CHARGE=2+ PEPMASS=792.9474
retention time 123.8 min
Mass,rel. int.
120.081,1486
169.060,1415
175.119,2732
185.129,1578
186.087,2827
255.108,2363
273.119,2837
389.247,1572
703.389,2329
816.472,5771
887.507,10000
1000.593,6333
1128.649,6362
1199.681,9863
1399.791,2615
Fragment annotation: 175.12 is y1 +R, 389.25 is y3 +TL, 703.39 is y5 +QW, 816.47 is y6 +L, 887.51 is y7 +A, 1000.59 is y8 +L, 1128.65 is y9 +Q, 1199.68 is y10 +A, 1399.79 is y12 +SL, 186.09 is b2 +GQ, 273.12 is b3 +S, 169.06 is b2-NH3, 255.11 is b3-H2O, 185.13 is int LA
Suggested sequence: GQSLAQLALQWTLR
Confidence in the match: confident
Modifications: none
Formula: C71H117N21O20
Error: +1.2 ppm
Intensity explained: 98%
Backbone bonds with an ion: 10 of 13
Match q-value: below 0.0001
Neutral mass: 1583.880 Da
Residues the ladder does not order: G1-Q2, Q10-W11, T12-L13

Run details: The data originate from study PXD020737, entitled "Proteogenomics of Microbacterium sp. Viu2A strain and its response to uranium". The sample under study is from Microbacterium sp. Conditions of this sample: strain: Viu2A. The peptides result from digestion with trypsin. Source instrument: Q Exactive HF.